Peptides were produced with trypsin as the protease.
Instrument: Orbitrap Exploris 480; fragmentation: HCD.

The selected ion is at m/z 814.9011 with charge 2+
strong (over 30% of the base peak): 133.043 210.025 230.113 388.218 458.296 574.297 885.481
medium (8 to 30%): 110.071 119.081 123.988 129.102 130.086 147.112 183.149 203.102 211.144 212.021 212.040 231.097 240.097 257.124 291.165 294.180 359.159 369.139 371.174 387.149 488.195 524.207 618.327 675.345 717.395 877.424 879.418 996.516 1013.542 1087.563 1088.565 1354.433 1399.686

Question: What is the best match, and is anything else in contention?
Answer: TQEQ(+0.98)QQPLTWPSGK (fairly confident) / TQEQQ(+0.98)QPLTWPSGK (doubtful)
The doubt is over which residue is modified.

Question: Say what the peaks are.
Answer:
m/z 129.10: y1-H2O
m/z 130.09: y1-NH3
m/z 147.11: y1
m/z 230.11: b2
m/z 291.17: y3
m/z 359.16: b3
m/z 369.14: internal QEQ(+0.98)-H2O
m/z 387.15: internal QEQ(+0.98)
m/z 388.22: y4
m/z 488.20: b4
m/z 574.30: y5
m/z 675.35: y6
m/z 885.48: y8
m/z 996.52: y9-NH3
m/z 1013.54: y9
m/z 1399.69: y12

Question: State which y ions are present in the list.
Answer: y1, y3, y4, y5, y6, y8, y9 and y12.

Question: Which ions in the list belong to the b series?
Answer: b2, b3 and b4.

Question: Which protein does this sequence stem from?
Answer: 11S globulin (HID58_036973, A0ABQ8C9A8, Brassica napus), residues 194 to 207 (shared; other genes: 2).

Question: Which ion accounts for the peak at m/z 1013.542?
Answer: Peak m/z 1013.542 -> y9: the last 9 residues (QPLTWPSGK), charge 1+.